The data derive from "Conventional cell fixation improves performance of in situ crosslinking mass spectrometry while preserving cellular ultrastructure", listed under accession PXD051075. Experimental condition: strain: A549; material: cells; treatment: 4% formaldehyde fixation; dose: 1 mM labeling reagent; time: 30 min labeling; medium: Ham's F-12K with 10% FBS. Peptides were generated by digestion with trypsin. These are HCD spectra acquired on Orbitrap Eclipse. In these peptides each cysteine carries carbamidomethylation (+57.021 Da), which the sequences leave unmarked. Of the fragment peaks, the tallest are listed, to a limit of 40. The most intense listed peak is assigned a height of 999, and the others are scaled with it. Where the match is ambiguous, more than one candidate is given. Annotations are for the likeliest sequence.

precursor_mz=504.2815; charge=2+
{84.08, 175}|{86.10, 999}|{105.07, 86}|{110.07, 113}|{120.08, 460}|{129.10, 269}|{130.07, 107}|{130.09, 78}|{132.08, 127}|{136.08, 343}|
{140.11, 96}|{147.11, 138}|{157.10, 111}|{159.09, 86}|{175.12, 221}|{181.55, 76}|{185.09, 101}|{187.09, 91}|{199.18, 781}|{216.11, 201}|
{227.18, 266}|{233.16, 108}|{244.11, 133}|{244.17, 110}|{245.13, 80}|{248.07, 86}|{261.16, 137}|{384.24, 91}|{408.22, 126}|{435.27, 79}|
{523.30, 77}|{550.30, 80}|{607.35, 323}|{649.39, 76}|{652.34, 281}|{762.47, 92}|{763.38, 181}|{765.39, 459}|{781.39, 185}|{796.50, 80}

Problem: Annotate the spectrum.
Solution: 147.11 = y1, 261.16 = y2, 408.22 = y3, 652.34 = y5, 781.39 = y6, 227.18 = b2, 129.10 = y1-H2O, 130.09 = y1-NH3, 763.38 = y6-H2O, 199.18 = a2, 245.13 = PF internal, 84.08 = immonium K-NH3, 86.10 = immonium L/I, 120.08 = immonium F

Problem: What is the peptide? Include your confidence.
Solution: LIEPFFNK - very strong